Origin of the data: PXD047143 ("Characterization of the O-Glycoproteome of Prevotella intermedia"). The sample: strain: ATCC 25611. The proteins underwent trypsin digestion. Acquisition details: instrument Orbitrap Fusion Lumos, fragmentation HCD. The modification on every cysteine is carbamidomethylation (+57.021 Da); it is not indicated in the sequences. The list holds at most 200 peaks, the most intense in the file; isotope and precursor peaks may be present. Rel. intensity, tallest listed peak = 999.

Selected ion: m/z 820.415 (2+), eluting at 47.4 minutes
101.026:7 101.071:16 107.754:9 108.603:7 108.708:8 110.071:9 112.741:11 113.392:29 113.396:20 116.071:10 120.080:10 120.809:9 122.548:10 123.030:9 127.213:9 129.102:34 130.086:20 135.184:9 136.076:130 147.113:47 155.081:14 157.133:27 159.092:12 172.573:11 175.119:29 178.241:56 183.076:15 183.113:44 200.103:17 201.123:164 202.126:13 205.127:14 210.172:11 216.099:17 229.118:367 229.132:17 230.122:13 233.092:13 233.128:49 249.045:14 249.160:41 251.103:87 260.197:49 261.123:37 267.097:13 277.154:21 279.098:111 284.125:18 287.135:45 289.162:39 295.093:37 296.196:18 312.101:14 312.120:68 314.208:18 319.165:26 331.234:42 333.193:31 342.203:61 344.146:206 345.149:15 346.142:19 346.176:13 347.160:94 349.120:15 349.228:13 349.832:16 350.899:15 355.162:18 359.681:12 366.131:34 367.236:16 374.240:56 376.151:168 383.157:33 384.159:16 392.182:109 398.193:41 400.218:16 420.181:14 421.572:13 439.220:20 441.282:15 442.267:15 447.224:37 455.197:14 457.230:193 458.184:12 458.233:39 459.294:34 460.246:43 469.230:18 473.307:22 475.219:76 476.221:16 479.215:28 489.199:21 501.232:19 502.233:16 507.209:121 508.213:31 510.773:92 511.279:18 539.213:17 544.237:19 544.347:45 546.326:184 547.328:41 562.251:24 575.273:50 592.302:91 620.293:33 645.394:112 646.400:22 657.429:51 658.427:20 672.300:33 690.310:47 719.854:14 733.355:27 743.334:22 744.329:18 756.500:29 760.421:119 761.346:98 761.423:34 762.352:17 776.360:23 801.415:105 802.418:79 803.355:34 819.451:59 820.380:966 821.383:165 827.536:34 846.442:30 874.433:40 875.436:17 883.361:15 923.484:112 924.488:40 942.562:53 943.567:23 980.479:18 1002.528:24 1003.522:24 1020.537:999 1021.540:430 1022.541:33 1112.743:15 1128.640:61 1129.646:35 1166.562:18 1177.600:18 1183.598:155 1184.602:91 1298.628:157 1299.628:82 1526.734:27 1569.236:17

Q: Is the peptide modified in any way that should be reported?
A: No modifications to list.

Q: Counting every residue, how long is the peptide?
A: 14 amino acid residues.

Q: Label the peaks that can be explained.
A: Q immonium 101.071 | y1-H2O 129.102 | y1-NH3 130.086 | Y immonium 136.076 | y1 147.113 | QA internal 200.103 | a2 201.123 | a2+i 202.126 | SQ internal 216.099 | b2 229.118 | b2+i 230.122 | YP-CO internal 233.128 | DY-CO internal 251.103 | y2 260.197 | YP internal 261.123 | DY internal 279.098 | SQA internal 287.135 | a3 314.208 | y3 331.234 | b3 342.203 | DID internal 344.146 | DID internal+i 345.149 | DYP internal 376.151 | IDY internal 392.182 | SQAL internal 400.218 | b4-H2O 439.220 | y4-H2O 441.282 | y4-NH3 442.267 | b4 457.230 | b4+i 458.233 | y4 459.294 | PYDV internal 475.219 | PYDV internal+i 476.221 | DIDY internal 507.209 | DIDY internal+i 508.213 | y9²⁺ 510.773 | y9²⁺+i 511.279 | DYPY internal 539.213 | y5 546.326 | y5+i 547.328 | PYDVS internal 562.251 | y10²⁺ 592.302 | b5 620.293 | y6 645.394 | y6+i 646.400 | PYDVSQ internal 690.310 | y7 760.421 | y7+i 761.423 | y8 923.484 | y8+i 924.488 | y9-H2O 1002.528 | y9 1020.537 | y9+i 1021.540 | y9+2i 1022.541 | y10 1183.598 | y10+i 1184.602 | y11 1298.628 | y11+i 1299.628 | y13 1526.734

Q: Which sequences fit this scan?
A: LDIDYPYDVSQALK [almost certain]

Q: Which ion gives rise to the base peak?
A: That's y9 at m/z 1020.537, in other words the last 9 residues (PYDVSQALK), charge 1+.

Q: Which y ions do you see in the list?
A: y1, y2, y3, y4, y5, y6, y7, y8, y9, y10, y11 and y13.

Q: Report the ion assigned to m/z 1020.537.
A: m/z 1020.537, ion y9, the last 9 residues (PYDVSQALK), charge 1+.